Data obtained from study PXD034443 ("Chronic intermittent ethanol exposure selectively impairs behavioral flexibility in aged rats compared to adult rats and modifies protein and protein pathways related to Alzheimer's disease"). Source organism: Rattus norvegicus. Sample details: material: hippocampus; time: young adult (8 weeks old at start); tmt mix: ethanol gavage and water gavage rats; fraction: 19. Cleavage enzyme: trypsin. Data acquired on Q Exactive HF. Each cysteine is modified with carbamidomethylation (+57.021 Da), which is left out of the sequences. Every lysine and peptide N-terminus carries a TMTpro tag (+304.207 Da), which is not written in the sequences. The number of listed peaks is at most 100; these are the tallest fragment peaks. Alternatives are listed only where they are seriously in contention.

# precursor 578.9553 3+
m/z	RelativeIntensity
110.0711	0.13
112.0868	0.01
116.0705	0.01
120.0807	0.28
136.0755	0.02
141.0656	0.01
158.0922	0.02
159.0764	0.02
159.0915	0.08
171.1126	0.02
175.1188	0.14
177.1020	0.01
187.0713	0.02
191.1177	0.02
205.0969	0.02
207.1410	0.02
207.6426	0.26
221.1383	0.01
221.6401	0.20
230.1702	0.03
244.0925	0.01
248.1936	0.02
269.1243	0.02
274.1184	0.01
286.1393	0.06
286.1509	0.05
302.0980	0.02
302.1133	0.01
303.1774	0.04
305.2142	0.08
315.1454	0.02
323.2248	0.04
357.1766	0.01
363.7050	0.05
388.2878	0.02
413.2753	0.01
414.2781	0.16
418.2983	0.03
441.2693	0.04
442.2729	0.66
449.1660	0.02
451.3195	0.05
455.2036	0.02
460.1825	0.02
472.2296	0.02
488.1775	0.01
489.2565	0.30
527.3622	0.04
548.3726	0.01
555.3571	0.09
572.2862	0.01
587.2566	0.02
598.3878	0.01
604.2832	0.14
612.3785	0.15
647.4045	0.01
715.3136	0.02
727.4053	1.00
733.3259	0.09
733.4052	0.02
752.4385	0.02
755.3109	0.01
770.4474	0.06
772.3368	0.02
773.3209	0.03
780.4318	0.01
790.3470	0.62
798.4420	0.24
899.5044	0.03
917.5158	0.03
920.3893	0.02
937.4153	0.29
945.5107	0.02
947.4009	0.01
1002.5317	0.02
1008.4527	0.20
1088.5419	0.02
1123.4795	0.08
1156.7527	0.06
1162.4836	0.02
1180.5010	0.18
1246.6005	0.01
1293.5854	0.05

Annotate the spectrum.
- 175.1188: y1+ +R
- 303.1774: y2+ +Q
- 489.2565: y3+ +W
- 604.2832: y4+ +D
- 733.3259: y5+ +E
- 790.3470: y6+ +G
- 937.4153: y7+ +F
- 1008.4527: y8+ +A
- 1123.4795: y9+ +D
- 1180.5010: y10+ +G
- 1293.5854: y11+ +L
- 442.2729: b1+ +H
- 221.6401: b1++
- 555.3571: b2+ +L
- 612.3785: b3+ +G
- 727.4053: b4+ +D
- 798.4420: b5+ +A
- 945.5107: b6+ +F
- 1002.5317: b7+ +G
- 1246.6005: b9+ +ED
- 158.0922: y1-NH3+
- 286.1509: y2-NH3+
- 472.2296: y3-NH3+
- 587.2566: y4-NH3+
- 715.3136: y5-H2O+
- 772.3368: y6-H2O+
- 773.3209: y6-NH3+
- 920.3893: y7-NH3+
- 1162.4836: y10-H2O+
- 780.4318: b5-H2O+
- 414.2781: a1+
- 527.3622: a2+
- 770.4474: a5+
- 917.5158: a6+
- 159.0764: int DA-CO
- 171.1126: int LG
- 177.1020: int FG-CO
- 187.0713: int DA
- 205.0969: int FG
- 244.0925: int GDA
- 274.1184: int DW-CO
- 286.1393: int LGD
- 302.0980: int GED
- 302.1133: int DW
- 315.1454: int WQ
- 357.1766: int LGDA
- 449.1660: int FGED
- 488.1775: int GEDW
- 110.0711: immonium H
- 112.0868: immonium R-NH3
- 120.0807: immonium F
- 159.0915: immonium W
- 305.2142: whole tag

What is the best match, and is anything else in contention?
HLGDAFGEDWQR, high, 99%

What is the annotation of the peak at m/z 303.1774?
Assignment for m/z 303.1774: y2+, i.e. the last 2 residues (QR), charge 1+.

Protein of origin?
SHC-transforming protein 3 (Shc3, O70143), residues 384 to 395.

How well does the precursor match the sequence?
The calculated m/z equals 578.9555; accordingly, the error equals -0.3 ppm.

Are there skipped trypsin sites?
It has none.